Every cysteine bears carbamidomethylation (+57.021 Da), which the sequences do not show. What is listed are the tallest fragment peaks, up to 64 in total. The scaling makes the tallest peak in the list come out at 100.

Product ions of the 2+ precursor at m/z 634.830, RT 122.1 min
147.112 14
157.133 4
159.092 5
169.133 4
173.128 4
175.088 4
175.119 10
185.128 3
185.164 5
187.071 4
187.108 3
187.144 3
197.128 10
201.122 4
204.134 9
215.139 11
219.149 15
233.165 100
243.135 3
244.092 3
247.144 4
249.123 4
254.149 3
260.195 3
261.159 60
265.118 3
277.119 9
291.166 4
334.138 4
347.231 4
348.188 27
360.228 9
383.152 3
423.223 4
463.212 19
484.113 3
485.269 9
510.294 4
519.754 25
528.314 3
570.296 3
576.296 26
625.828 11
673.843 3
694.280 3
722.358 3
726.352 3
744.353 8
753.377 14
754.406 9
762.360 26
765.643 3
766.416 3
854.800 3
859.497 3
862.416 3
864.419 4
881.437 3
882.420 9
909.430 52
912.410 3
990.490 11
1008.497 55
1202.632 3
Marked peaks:
mz,ion
147.11,y1
204.13,y2
291.17,y3
348.19,y4
463.21,y5
576.30,y6
762.36,y8
909.43,y9
1008.50,y10
261.16,b2
360.23,b3
187.11,y2-NH3
744.35,y8-H2O
990.49,y10-H2O
233.17,a2
625.83,precursor-H2O++
187.07,int(EG)
219.15,int(VF-CO)
247.14,int(VF)
249.12,int(FE-CO)
277.12,int(FE)
334.14,int(FEG)
Likeliest peptide: FIVFEGLDGSGK
P(correct): 90%
Other contenders: FLVFEGLDGSGK, probability 10%
I/L variants: identical fragment masses.
Molecular formula: C59H89N13O18
Bonds covered: 9 of 11
Source protein: Thymidylate kinase (tmk, Q6MP28)
Residues: 7-18
Order not shown by the fragments: F1-I2, E5-G6

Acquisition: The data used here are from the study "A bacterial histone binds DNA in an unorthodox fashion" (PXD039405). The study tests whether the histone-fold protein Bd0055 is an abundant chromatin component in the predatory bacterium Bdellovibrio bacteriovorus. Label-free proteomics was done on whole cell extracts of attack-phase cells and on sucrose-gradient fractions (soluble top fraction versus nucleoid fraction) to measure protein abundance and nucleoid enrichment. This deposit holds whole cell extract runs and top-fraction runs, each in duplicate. Conditions of this sample: organism: Bdellovibrio bacteriovorus; material: cells; extract: whole cell extract; method: Q Exactive, HCD, 120 min gradient. Protein cleavage by trypsin. Spectra were acquired by HCD fragmentation.